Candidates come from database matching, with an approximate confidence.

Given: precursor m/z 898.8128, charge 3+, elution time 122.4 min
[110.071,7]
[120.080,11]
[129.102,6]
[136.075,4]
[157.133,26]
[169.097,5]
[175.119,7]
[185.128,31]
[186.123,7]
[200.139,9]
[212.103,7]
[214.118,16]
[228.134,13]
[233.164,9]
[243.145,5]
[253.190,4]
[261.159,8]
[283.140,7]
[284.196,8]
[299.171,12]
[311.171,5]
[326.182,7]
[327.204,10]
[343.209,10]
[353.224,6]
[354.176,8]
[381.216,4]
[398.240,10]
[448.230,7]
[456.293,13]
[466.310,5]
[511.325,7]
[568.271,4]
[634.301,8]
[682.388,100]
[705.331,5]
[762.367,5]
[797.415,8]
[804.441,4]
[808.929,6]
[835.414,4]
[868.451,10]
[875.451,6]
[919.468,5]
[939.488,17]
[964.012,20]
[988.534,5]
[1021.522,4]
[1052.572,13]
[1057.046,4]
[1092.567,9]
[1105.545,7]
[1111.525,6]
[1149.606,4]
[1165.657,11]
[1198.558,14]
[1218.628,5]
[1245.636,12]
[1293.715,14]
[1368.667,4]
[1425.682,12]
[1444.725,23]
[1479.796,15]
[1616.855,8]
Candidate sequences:
1. ALVNLAADPNVHWQLLAADPELPAR [99%]
Chemical formula: C122H192N34O35
Mass error: -4.6 ppm
Species: Mus musculus
Explained peaks: 175.119 [y1], 343.209 [y3], 456.293 [y4], 682.388 [y6], 797.415 [y7], 868.451 [y8], 939.488 [y9], 1052.572 [y10], 1165.657 [y11], 1293.715 [y12], 1479.796 [y13], 1616.855 [y14], 808.929 [y14++], 964.012 [y17++], 1021.522 [y18++], 1057.046 [y19++], 1092.567 [y20++], 185.128 [b2], 284.196 [b3], 398.240 [b4], 511.325 [b5], 326.182 [y3-NH3], 381.216 [b4-NH3], 157.133 [a2], 169.097 [internal PA], 186.123 [internal VN-CO], 200.139 [internal NL-CO], 212.103 [internal PN], 214.118 [internal VN], 228.134 [internal NL], 299.171 [internal NLA], 311.171 [internal PNV], 327.204 [internal LVN], 448.230 [internal PNVH], 762.367 [internal PNVHWQ], 110.071 [immonium H]

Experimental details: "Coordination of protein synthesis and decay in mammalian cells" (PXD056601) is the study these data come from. Organism of origin: Mus musculus. Digestion was done with trypsin. MS/MS on Orbitrap Exploris 480, fragmentation by HCD.